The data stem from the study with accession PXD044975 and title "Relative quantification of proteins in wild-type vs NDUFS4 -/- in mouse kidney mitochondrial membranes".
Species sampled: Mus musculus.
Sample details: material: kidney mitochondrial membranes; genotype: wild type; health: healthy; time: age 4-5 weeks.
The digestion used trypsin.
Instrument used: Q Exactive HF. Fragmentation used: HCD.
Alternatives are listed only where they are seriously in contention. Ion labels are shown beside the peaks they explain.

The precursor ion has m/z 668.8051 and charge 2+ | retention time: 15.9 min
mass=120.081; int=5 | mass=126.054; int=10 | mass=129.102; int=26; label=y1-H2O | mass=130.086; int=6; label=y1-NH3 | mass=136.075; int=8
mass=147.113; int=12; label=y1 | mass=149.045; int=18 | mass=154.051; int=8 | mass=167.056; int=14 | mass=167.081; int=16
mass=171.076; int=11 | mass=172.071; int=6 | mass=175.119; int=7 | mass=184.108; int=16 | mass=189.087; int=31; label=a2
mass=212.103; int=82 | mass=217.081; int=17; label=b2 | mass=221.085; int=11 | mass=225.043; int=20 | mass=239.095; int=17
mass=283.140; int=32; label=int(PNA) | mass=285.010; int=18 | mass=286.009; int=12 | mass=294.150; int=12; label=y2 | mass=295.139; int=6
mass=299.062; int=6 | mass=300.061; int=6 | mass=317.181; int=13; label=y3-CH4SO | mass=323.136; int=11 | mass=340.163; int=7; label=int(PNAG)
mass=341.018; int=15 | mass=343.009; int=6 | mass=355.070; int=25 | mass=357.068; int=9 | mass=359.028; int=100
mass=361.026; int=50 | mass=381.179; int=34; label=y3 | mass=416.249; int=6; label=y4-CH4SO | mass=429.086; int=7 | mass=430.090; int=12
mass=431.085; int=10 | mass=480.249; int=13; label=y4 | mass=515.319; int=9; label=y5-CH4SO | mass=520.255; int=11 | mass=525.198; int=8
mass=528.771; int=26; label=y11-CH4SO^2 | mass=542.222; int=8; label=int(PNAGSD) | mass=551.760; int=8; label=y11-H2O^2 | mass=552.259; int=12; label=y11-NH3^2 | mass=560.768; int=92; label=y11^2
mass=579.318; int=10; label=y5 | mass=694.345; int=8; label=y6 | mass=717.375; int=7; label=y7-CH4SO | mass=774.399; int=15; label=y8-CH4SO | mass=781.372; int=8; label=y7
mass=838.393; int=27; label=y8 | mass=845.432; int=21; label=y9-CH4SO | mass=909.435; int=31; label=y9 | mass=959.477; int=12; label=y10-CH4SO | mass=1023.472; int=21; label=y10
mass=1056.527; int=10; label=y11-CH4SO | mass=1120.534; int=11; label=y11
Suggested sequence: SEPNAGSDVVSM[Oxidation]K
Posterior probability: 0.99
Modifications: oxidation on M12; Formula: C53H89N15O23S; Theoretical neutral mass: 1335.5976 Da; Precursor mass error: -1.5 ppm; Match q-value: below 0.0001; Source protein: Isovaleryl-CoA dehydrogenase, mitochondrial (Ivd, Q9JHI5); Organism: Mus musculus; Observed mass: 1335.596 Da